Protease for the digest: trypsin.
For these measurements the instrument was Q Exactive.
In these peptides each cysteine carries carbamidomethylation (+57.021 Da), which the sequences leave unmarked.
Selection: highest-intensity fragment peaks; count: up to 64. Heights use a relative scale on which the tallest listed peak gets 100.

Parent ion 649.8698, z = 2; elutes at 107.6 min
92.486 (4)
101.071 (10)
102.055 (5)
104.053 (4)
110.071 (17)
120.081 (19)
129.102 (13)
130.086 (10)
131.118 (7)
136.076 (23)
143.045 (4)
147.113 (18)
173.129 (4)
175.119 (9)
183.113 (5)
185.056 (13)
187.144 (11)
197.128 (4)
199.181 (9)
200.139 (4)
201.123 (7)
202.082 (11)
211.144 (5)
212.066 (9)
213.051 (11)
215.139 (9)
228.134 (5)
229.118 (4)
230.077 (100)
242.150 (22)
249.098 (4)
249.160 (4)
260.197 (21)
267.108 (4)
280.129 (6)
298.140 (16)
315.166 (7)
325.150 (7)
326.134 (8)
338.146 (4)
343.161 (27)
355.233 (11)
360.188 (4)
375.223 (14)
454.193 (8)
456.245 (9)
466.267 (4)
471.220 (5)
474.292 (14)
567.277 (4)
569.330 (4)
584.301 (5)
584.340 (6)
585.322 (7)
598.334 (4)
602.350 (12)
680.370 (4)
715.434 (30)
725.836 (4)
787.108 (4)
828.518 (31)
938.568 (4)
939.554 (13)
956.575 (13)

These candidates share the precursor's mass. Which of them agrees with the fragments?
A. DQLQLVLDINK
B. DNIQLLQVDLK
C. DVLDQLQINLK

Option: B; peptide: DNIQLLQVDLK.

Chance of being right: 99%
Labelled peaks: imm. Q (101.071), y1-H2O (129.102), y1-NH3 (130.086), y1 (147.113), int. NI-CO (200.139), int. DL-CO (201.123), a2 (202.082), b2-H2O (212.066), b2-NH3 (213.051), int. NI (228.134), int. DL (229.118), b2 (230.077), int. IQ (242.150), y2 (260.197), a3 (315.166), b3-H2O (325.150), b3-NH3 (326.134), b3 (343.161), int. IQL (355.233), y3 (375.223), b4-NH3 (454.193), int. LQVD (456.245), b4 (471.220), y4 (474.292), b5-NH3 (567.277), b5 (584.301), y5-H2O (584.340), y5-NH3 (585.322), y5 (602.350), y6 (715.434), y7 (828.518), y8-H2O (938.568), y8-NH3 (939.554), y8 (956.575)